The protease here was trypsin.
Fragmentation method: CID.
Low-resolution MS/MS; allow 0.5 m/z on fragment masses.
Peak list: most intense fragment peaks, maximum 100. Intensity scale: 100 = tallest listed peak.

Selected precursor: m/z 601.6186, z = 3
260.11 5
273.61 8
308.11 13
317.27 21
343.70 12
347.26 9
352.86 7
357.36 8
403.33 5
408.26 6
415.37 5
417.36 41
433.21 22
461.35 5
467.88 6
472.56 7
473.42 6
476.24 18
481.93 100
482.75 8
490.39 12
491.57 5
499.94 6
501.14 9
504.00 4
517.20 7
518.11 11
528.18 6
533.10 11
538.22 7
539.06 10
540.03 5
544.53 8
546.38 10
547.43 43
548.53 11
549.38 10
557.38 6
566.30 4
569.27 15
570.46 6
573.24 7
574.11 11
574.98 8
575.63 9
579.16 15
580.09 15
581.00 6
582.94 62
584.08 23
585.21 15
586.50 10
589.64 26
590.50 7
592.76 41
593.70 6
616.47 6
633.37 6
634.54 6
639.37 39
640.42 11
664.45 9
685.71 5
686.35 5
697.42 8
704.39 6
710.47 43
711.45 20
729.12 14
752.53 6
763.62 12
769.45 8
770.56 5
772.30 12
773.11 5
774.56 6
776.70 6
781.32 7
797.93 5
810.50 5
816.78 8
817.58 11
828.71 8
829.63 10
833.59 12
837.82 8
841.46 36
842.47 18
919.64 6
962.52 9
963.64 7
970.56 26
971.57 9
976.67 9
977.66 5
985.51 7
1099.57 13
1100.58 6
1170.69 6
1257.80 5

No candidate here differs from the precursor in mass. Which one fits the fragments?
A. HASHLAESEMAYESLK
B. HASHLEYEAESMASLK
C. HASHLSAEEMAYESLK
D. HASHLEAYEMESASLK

Answer: C
Matched b and y ions: 24 for A, 15 for B, 29 for C and 15 for D.

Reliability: near certain
Explained peaks:
273.61  b5(2+)
317.27  b6(2+)
347.26  y3
417.36  b8(2+)
433.21  b4
476.24  y4
481.93  b9(2+)
546.38  b5
547.43  b10(2+)
582.94  b11(2+)
633.37  b6
639.37  y5
640.42  y5 13C
664.45  b12(2+)
704.39  b7
710.47  y6
711.45  y6 13C
729.12  b13(2+)
772.30  b14(2+)
797.93  y14(2+)
833.59  y15(2+)
841.46  y7
842.47  y7 13C
962.52  b9
963.64  b9 13C
970.56  y8
971.57  y8 13C
1099.57  y9
1100.58  y9 13C
1170.69  y10